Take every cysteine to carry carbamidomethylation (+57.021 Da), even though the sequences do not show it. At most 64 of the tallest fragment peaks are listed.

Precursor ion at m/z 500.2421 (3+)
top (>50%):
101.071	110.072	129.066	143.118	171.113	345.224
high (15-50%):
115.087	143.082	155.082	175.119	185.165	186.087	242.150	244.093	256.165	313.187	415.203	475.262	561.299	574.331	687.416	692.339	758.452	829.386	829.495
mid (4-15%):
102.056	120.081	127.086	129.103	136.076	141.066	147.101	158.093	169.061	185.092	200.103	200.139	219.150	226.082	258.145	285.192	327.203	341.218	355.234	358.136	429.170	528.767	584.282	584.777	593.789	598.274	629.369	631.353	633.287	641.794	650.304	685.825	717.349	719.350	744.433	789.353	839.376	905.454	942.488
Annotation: 175.119: y1 +R; 345.224: y3 +GI; 561.299: y5 +TD; 692.339: y6 +M; 415.203: y7^2 +H; 942.488: y8 +I; 528.767: y9^2 +N; 650.304: y11^2 +NE; 685.825: y12^2 +A; 129.066: b2 +GA; 200.103: b3 +A; 158.093: y1-NH3; 584.282: y10-H2O^2; 584.777: y10-NH3^2; 641.794: y11-NH3^2; 101.071: a2; 115.087: internal AA-CO; 143.082: internal AA; 186.087: internal AN; 226.082: internal NE-H2O; 244.093: internal NE; 358.136: internal NEN; 429.170: internal ANEN; 102.056: immonium E; 110.072: immonium H
Interpretation: GAANENIHMTDGIR
Confidence: 99%
Modifications: none
Molecular formula: C60H99N21O22S
Bond coverage: 9 of 13
Protein: Uncharacterized protein (CHLRE_01g015850v5, A8HPK6)
Taxon: Chlamydomonas reinhardtii
Likely interfering peptide: AVAALVAQTR [z=2] - 171.113: b2; 242.150: b3; 313.187: b4; 475.262: y4; 574.331: y5; 687.416: y6; 758.452: y7

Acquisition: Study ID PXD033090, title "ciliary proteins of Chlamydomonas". This one is from Chlamydomonas reinhardtii. The sample: strain: 21gr (CC-1690, mt+); genotype: wild type; material: cilia. The proteins were cleaved with trypsin. Mass spectrometer: Q Exactive HF. Fragmentation method: HCD.